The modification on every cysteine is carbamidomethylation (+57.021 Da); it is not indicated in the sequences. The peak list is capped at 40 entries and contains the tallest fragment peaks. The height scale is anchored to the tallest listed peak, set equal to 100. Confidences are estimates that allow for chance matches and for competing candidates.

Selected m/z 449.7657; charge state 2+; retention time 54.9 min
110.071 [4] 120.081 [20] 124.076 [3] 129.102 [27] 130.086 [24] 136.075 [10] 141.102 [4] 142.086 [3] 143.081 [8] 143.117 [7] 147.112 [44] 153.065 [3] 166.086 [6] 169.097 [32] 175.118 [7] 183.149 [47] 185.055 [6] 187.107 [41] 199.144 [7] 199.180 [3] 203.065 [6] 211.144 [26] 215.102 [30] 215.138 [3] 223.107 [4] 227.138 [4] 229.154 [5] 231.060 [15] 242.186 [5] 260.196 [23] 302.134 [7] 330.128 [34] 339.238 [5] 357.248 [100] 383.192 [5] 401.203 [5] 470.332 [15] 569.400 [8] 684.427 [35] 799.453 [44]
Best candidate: VDDVIPLK 99%
Modified residues: none; Molecular formula: C41H71N9O13; Theoretical neutral mass: 897.5171 Da; Precursor mass error: -0.3 ppm; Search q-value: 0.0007; Order taken from the database: none
Peak identities:
110.071 [4](?) 120.081 [20](?) 124.076 [3](?) 129.102 [27](y1-H2O) 130.086 [24](y1-NH3) 136.075 [10](?) 141.102 [4](?) 142.086 [3](?) 143.081 [8](?) 143.117 [7](?) 147.112 [44](y1) 153.065 [3](?) 166.086 [6](?) 169.097 [32](?) 175.118 [7](?) 183.149 [47](int. IP-CO) 185.055 [6](?) 187.107 [41](a2) 199.144 [7](?) 199.180 [3](?) 203.065 [6](int. DD-CO) 211.144 [26](int. IP) 215.102 [30](b2) 215.138 [3](?) 223.107 [4](?) 227.138 [4](?) 229.154 [5](?) 231.060 [15](int. DD) 242.186 [5](y2-H2O) 260.196 [23](y2) 302.134 [7](a3) 330.128 [34](b3) 339.238 [5](y3-H2O) 357.248 [100](y3) 383.192 [5](?) 401.203 [5](?) 470.332 [15](y4) 569.400 [8](y5) 684.427 [35](y6) 799.453 [44](y7)

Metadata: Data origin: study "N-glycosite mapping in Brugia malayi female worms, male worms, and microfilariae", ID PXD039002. This sample is of Brugia malayi origin. Digested with trypsin. Spectra were recorded on Q Exactive using HCD fragmentation.